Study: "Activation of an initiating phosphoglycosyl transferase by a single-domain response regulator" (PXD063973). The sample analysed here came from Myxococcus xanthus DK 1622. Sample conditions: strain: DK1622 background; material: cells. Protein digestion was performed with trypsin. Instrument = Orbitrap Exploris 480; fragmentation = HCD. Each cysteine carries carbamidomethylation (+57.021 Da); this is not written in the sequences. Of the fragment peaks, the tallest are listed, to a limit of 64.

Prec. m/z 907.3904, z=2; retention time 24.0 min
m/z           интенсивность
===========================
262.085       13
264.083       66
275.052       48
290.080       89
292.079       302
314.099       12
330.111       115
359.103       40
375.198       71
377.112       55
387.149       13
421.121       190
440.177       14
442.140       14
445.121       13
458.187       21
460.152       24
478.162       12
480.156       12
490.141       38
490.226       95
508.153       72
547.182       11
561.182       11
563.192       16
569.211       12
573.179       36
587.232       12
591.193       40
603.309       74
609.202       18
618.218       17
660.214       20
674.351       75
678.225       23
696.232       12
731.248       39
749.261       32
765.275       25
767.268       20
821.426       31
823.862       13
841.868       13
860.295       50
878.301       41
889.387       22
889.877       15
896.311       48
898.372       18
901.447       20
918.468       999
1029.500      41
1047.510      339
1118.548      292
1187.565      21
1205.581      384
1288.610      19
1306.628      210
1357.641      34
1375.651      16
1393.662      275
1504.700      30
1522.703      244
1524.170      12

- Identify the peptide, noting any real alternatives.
  MCESTSAEPFALDEAR 0.99

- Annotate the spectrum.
  375.198 y3
490.226 y4
603.309 y5
674.351 y6
918.468 y8
1047.510 y9
1118.548 y10
1205.581 y11
1306.628 y12
1393.662 y13
1522.703 y14
841.868 y15^2+
292.079 b2
421.121 b3
508.153 b4
609.202 b5
696.232 b6
767.268 b7
896.311 b8
901.447 y8-NH3
1029.500 y9-H2O
1187.565 y11-H2O
1288.610 y12-H2O
1375.651 y13-H2O
1504.700 y14-H2O
490.141 b4-H2O
591.193 b5-H2O
678.225 b6-H2O
749.261 b7-H2O
878.301 b8-H2O
264.083 a2
480.156 a4
262.085 CE-CO internal
290.080 CE internal
359.103 CES-H2O internal
377.112 CES internal
478.162 CEST internal

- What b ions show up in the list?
  b2, b3, b4, b5, b6, b7 and b8.

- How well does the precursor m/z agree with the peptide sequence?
  Error in ppm: +0.2 (calculated m/z 907.3902).

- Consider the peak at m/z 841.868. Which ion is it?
  m/z: 841.868 | Ion: y15^2+ | Description: the last 15 residues (CESTSAEPFALDEAR), charge 2+

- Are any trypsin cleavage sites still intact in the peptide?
  The peptide contains none.